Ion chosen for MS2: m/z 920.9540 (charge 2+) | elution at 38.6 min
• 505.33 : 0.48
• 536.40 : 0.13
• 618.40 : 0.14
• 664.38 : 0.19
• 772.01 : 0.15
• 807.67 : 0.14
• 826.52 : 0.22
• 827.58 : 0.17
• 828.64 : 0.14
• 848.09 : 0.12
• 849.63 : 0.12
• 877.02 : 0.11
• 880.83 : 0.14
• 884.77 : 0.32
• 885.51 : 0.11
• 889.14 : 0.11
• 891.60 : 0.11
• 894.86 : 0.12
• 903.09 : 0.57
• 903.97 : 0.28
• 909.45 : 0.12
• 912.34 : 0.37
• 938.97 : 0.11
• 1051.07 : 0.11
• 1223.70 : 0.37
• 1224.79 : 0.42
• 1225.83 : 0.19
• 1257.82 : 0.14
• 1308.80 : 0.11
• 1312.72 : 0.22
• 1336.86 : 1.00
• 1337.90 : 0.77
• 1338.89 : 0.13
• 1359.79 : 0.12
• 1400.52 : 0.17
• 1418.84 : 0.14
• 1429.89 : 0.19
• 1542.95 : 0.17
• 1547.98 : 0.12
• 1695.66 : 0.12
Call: EGLTQSDEM[+15.9949]VAQILYK
Confidence in the match: 0.90
PTMs: oxidation on M9
Calculated mass: 1839.8924 Da
Precursor mass error: +0.6 ppm
Share of listed intensity explained: 12%
Peak annotations: precursor-H2O++ = 912.34, y11 = 1312.72, y5 = 664.38, b13 = 1418.84, y4 = 536.40

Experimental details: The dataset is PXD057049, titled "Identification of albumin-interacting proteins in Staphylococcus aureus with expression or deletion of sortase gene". The biological material was derived from Staphylococcus aureus. The digesting enzyme was trypsin. Data were collected with CID fragmentation on LTQ Orbitrap Elite. Fragment m/z values are accurate only to about 0.5.